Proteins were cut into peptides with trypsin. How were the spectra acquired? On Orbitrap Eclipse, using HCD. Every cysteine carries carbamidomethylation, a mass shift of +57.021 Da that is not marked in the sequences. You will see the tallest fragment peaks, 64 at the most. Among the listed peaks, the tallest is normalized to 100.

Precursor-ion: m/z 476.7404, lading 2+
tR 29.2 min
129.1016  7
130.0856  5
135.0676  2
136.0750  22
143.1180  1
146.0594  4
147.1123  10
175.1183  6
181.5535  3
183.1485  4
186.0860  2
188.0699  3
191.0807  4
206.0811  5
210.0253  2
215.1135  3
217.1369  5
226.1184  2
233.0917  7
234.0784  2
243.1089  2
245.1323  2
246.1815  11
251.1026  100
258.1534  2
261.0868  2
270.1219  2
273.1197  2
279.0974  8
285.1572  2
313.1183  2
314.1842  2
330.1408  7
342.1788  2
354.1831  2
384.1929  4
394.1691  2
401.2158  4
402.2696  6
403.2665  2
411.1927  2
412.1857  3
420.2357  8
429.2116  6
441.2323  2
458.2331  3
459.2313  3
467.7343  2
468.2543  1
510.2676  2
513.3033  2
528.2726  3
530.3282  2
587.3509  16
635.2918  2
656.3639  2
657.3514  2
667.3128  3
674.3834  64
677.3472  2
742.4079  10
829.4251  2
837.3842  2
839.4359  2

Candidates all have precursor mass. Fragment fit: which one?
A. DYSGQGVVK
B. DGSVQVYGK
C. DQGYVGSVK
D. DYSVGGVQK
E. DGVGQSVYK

Result: A, DYSGQGVVK. How many b and y ions match? 7 for A, 1 for B, 2 for C, 4 for D and 1 for E.

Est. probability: 99%
Fragment annotation: 147.1123 -> y1 | 246.1815 -> y2 | 402.2696 -> y4 | 530.3282 -> y5 | 587.3509 -> y6 | 674.3834 -> y7 | 279.0974 -> b2 | 129.1016 -> y1-H2O | 130.0856 -> y1-NH3 | 513.3033 -> y5-NH3 | 657.3514 -> y7-NH3 | 261.0868 -> b2-H2O | 251.1026 -> a2 | 467.7343 -> precursor-H2O 2+ | 186.0860 -> internal GQ | 243.1089 -> internal GQG | 273.1197 -> internal SGQ | 285.1572 -> internal QGV | 330.1408 -> internal SGQG | 342.1788 -> internal GQGV | 136.0750 -> Imm-Y